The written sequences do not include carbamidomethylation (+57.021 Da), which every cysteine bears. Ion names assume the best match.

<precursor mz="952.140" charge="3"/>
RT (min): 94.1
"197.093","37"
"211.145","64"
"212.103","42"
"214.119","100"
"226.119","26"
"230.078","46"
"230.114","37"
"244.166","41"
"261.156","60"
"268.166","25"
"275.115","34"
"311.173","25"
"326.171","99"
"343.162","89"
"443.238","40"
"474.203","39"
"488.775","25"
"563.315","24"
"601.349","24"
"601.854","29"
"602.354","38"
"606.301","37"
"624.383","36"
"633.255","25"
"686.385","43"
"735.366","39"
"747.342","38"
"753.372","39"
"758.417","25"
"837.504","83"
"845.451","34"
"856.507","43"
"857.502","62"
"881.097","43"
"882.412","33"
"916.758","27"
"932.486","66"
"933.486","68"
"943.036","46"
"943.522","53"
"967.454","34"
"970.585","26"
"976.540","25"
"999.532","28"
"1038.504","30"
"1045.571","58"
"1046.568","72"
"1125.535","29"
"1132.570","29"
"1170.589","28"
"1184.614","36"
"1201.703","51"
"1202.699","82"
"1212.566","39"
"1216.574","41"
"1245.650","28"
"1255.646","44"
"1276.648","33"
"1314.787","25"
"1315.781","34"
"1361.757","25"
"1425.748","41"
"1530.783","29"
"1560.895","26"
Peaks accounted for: 261.156: y(2) +NK; 244.166: y(4)^2 +LI; 624.383: y(5) +H; 999.532: y(8) +LM(+15.99)D; 1184.614: y(10) +NA; 1255.646: y(11) +A; 1425.748: y(13) +GL; 214.119: b(2) +VN; 311.173: b(3) +P; 1361.757: y(13)-64; 197.093: b(2)-17
Putative IDs:
#1 VNPIDFENSEGNLGLANALM(+15.99)DHLINK	good, 90%
Chemical formula: C123H196N34O42S
Explained intensity: 18%
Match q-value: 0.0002
Protein match: Adenylosuccinate lyase (CHLRE_13g565450v5, A0A2K3CZ88)
Residues: 365-390
Protein's organism: Chlamydomonas reinhardtii
Order not shown by the fragments: V1-N2, I4-L13, G14-L15, N17-A18, L19-D21, N25-K26

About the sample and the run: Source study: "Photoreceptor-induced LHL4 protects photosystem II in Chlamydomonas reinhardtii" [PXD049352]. The sample analysed here came from Chlamydomonas reinhardtii. Digestion protease: trypsin. The instrument was Orbitrap Exploris 480.